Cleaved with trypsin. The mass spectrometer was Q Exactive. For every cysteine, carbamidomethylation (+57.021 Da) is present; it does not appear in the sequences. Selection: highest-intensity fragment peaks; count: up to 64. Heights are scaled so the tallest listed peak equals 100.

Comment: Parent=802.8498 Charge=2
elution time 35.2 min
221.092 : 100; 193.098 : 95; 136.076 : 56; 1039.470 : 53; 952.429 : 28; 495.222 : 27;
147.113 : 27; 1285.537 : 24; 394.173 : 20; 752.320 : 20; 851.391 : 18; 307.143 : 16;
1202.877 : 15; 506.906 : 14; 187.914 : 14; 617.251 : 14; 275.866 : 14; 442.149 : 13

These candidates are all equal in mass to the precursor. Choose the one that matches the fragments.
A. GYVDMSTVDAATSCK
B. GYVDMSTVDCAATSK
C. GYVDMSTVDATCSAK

A
A count of matched b and y ions gives 10 for A, 7 for B and 7 for C.

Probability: 99%
Peak identities:
b(2)	221.09
a(2)	193.10
imm(Y)	136.08
y(10)	1039.47
y(9)	952.43
y(4)	495.22
y(1)	147.11
y(12)	1285.54
y(3)	394.17
y(7)	752.32
y(8)	851.39
y(2)	307.14